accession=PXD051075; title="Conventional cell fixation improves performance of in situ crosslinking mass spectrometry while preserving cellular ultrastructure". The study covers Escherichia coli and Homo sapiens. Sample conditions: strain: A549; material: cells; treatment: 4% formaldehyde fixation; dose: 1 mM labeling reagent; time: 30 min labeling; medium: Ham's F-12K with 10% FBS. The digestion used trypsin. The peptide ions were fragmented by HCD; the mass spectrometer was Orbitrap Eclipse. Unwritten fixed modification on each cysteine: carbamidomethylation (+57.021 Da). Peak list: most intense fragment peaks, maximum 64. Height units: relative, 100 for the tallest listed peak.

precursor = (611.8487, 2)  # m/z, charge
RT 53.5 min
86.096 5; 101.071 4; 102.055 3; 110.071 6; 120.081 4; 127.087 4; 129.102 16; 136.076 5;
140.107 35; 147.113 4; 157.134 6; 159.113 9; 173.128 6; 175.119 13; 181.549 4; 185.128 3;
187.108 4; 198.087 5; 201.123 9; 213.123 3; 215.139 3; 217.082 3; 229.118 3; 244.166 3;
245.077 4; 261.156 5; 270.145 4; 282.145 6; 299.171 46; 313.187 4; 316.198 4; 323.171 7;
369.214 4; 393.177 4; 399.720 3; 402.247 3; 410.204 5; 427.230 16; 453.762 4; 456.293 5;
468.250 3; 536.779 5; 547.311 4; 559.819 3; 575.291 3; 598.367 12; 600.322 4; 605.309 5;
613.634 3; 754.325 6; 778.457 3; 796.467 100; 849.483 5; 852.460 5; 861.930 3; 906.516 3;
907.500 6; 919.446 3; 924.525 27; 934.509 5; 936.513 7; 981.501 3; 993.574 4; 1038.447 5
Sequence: NK[Propionyl]QPTPVNIR (0.90)
Modified residues: propionylation on K2; Precursor mass error: -0.1 ppm; Bond coverage: 6 of 9; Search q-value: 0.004; Precursor neutral mass: 1221.683 Da; Order taken from the database: N1-K2, P4-T5, P6-V7
Identified fragments:
| m/z | ion |
|---|---|
| 86.096 | immonium L/I |
| 101.071 | immonium Q |
| 175.119 | y1 |
| 282.145 | b2-NH3 |
| 299.171 | b2 |
| 313.187 | internal K[Propionyl]Q |
| 402.247 | y3 |
| 410.204 | b3-NH3 |
| 427.230 | b3 |
| 453.762 | y8-H2O^2 |
| 468.250 | b8^2 |
| 598.367 | y5 |
| 778.457 | y7-H2O |
| 796.467 | y7 |
| 906.516 | y8-H2O |
| 907.500 | y8-NH3 |
| 924.525 | y8 |